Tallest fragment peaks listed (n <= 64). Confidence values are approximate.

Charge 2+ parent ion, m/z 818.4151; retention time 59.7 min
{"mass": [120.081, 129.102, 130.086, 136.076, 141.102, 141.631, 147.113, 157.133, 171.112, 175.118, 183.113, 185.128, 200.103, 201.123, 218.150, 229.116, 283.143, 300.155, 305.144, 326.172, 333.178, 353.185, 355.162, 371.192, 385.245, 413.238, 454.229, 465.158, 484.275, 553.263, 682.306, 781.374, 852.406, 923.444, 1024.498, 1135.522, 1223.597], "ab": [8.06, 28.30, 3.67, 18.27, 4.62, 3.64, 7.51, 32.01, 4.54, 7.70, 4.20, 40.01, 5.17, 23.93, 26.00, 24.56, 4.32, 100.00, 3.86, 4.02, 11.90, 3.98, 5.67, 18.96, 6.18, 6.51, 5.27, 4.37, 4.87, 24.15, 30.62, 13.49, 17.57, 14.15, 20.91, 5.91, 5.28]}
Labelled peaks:
147.113: y1 +K
218.150: y2 +A
333.178: y3 +N(+0.98)
553.263: y5 +GY
682.306: y6 +E
781.374: y7 +V
852.406: y8 +A
923.444: y9 +A
1024.498: y10 +T
1223.597: y12 +AQ
185.128: b2 +AL
300.155: b3 +D
413.238: b4 +L
484.275: b5 +A
129.102: y1-H2O
130.086: y1-NH3
201.123: y2-NH3
1135.522: y11-NH3
157.133: a2
385.245: a4
171.112: internal-AV
200.103: internal-AQ
229.116: internal-LD
371.192: internal-AAVE
465.158: internal-EGYN(+0.98)
136.076: immonium Y
Top candidate: ALDLAQTAAVEGYN(+0.98)AK [0.99]
PTMs: deamidation on N14 | Formula: C71H114N18O26 | Precursor error: +0.3 ppm | Explained intensity: 90% | Bonds covered: 13 of 15 | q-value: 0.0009 | Observed mass: 1634.816 Da

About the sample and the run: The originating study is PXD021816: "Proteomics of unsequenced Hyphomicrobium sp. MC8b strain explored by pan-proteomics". Sample source (organism): Hyphomicrobium sp. MC8b. Recorded for this sample: strain: MC8b; material: cells; medium: mineral minimal medium; time: exponential phase; genome: PRJEB40967. The proteins underwent trypsin digestion. Instrument of acquisition: Q Exactive HF.